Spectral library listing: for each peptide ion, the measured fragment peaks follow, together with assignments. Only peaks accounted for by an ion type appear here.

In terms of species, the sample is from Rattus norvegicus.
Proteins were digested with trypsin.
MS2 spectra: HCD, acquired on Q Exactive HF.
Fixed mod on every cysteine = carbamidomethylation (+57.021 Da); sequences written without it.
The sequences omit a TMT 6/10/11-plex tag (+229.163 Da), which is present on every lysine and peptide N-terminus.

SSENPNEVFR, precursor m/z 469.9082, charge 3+
102.055 273 imm(E)
112.087 170 imm(R-NH3)
120.081 143 imm(F)
158.093 194 y_1-NH3
175.119 928 y_1
230.171 999 tag ion
322.187 176 y_2
404.233 156 b_2
421.260 115 y_3
505.280 101 a_3
532.288 97 y_4-H2O
533.275 316 b_3
550.304 259 y_4
619.322 103 a_4
647.322 444 b_4
664.342 197 y_5
761.392 124 y_6
Estimated probability: 0.99

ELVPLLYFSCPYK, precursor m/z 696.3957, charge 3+
120.081 573 imm(F)
133.043 115 imm(C(cam))
136.076 693 imm(Y)
230.170 166 tag ion
318.699 151 y_3^2+
376.276 337 y_1
539.340 172 y_2
571.366 523 b_3
636.393 999 y_3
781.503 502 b_5
796.423 151 y_4
883.454 220 y_5
894.588 577 b_6
Estimated probability: 0.99

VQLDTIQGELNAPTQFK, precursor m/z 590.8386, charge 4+
101.072 271 imm(Q)
102.055 130 imm(E)
120.081 363 imm(F)
186.088 127 internal-QG
187.072 82 internal-GE
228.135 142 internal-LN
230.171 294 tag ion
299.171 73 internal-IQG
315.130 128 internal-QGE
329.239 119 b_1
376.276 779 y_1
416.250 78 y_5-H2O^2+
425.256 211 y_5^2+
457.298 358 b_2
523.345 775 y_2
570.383 192 b_3
634.377 139 y_3-NH3
651.404 301 y_3
685.409 591 b_4
752.449 235 y_4
768.446 477 b_5-H2O
786.457 999 b_5
831.495 196 y_5-H2O
849.504 685 y_5
881.534 80 b_6-H2O
899.540 259 b_6
920.536 111 y_6
1027.608 76 b_7
Estimated probability: 0.99